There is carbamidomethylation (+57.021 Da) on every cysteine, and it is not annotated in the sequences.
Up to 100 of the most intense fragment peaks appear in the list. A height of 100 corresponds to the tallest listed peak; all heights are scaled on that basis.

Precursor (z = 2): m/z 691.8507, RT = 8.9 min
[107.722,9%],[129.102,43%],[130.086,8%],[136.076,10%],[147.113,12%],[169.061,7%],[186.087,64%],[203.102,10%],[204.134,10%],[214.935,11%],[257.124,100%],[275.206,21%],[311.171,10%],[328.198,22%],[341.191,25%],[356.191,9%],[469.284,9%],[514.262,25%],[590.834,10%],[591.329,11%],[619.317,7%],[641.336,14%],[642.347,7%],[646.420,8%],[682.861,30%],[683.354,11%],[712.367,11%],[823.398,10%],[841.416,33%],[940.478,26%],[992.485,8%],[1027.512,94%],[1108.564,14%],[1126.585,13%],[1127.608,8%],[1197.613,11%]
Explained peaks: 147.113 -> y1 +K, 204.134 -> y2 +G, 341.191 -> y3 +H, 469.284 -> y4 +K, 641.336 -> y6 +GD, 712.367 -> y7 +A, 841.416 -> y8 +E, 940.478 -> y9 +V, 1027.512 -> y10 +S, 514.262 -> y10(2+), 1126.585 -> y11 +V, 1197.613 -> y12 +A, 186.087 -> b2 +GQ, 257.124 -> b3 +A, 356.191 -> b4 +V, 129.102 -> y1-18, 130.086 -> y1-17, 823.398 -> y8-18, 1108.564 -> y11-18, 169.061 -> b2-17, 328.198 -> a4
Top candidate: GQAVSVEAGDKHGK (fairly high)
Modified residues: none
Monoisotopic mass: 1381.6950 Da
Mass error: -5.9 ppm
Matched intensity: 77%
Bond coverage: 11 of 13
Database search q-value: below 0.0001
From protein: RRM domain-containing protein (A0A7M7Q6E7)
Taxon: Nasonia vitripennis

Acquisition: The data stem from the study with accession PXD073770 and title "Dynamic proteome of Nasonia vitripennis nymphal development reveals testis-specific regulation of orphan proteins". Organism of origin: Nasonia vitripennis. The peptides come from proteins digested with trypsin. Mass spectrometer: Q Exactive HF.